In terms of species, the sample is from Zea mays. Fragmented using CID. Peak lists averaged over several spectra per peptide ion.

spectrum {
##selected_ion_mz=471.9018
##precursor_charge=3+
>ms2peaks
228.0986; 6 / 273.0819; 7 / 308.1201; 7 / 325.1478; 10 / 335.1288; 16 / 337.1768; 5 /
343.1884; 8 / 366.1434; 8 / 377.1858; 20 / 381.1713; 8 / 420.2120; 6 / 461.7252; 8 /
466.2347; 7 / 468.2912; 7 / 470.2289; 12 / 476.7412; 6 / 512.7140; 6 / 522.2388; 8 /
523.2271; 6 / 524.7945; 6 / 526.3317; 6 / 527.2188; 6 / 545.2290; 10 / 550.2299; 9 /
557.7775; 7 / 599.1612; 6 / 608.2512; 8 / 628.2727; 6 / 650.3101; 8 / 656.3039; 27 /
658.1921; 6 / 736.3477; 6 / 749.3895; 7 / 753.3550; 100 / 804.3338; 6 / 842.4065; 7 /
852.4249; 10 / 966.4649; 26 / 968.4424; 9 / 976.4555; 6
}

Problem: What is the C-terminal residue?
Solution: Lysine, i.e. K.

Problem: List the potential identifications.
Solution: GYNINVPWEHGK
How sure: 0.99
Also possible: n/a

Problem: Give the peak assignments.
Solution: {"335.1288": "b3", "377.1858": "y6²⁺", "470.2289": "y4", "545.2290": "b5-NH3", "550.2299": "internal PWEH", "656.3039": "y5", "753.3550": "y6", "852.4249": "y7", "966.4649": "y8"}